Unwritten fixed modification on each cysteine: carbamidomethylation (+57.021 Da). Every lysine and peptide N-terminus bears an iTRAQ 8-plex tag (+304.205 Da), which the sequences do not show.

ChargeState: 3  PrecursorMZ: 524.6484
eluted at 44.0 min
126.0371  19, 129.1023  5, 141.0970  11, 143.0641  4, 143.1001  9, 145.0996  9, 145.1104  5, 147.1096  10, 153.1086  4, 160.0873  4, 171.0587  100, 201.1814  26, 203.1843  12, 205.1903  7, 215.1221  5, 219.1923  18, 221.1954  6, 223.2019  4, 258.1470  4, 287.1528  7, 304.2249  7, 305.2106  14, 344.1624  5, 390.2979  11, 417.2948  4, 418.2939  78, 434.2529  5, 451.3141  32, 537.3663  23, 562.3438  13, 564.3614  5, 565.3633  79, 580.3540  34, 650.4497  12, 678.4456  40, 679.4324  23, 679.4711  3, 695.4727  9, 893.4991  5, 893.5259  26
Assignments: 305.2106 whole tag, 390.2979 a1, 418.2939 b1, 451.3141 y1, 537.3663 a2, 565.3633 b2, 650.4497 a3, 678.4456 b3
ID: LFIEEANK
Match probability: 0.75

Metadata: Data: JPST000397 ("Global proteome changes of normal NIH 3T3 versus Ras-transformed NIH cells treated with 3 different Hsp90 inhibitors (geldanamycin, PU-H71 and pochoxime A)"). The sample analysed here came from Mus musculus. Sample conditions: material: cultured fibroblast cells; time: 24 h treatment; medium: DMEM with 10% fetal bovine serum; mixed in run: normal NIH-3T3 and Ras-transformed NIH-3T3 cells treated with vehicle (DMSO), geldanamycin, PU-H71 or pochoxime A. Cleaved with trypsin. MS instrument: TripleTOF 5600.